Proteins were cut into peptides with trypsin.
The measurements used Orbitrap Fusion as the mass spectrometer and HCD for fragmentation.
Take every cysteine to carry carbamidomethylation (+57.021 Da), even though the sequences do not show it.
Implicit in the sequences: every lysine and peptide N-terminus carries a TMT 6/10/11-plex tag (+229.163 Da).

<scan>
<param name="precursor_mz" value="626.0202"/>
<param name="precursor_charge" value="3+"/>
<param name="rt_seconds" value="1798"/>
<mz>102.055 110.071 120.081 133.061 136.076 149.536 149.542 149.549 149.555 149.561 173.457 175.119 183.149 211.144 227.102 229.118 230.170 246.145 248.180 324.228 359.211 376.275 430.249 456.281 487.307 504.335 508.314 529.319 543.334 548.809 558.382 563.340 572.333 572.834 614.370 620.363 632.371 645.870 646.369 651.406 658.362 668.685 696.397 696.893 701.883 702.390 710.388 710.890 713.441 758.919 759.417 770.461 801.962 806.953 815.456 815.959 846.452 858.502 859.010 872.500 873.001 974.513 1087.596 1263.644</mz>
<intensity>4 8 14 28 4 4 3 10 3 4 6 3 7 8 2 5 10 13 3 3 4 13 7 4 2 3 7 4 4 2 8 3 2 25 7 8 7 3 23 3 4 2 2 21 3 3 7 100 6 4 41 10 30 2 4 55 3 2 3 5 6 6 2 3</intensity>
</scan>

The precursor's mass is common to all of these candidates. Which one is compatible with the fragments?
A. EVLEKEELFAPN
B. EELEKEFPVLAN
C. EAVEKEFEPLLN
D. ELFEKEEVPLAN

EAVEKEFEPLLN, listed as C. Tally of matched b and y ions: 4 for A, 4 for B, 14 for C and 4 for D.

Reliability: 99%
Assignments: 133.061 = y1; 246.145 = y2; 456.281 = y4; 359.211 = b1; 430.249 = b2; 529.319 = b3; 658.362 = b4; 508.314 = b5++; 572.834 = b6++; 646.369 = b7++; 710.890 = b8++; 759.417 = b9++; 815.959 = b10++; 872.500 = b11++; 229.118 = y2-NH3; 701.883 = b8-H2O++; 806.953 = b10-H2O++; 183.149 = int. PL-CO; 211.144 = int. PL; 227.102 = int. EP; 324.228 = int. PLL; 487.307 = int. EK; 102.055 = imm E; 120.081 = imm F; 230.170 = intact tag; 702.390 = b8-H2O++ 13C; 873.001 = b11++ 13C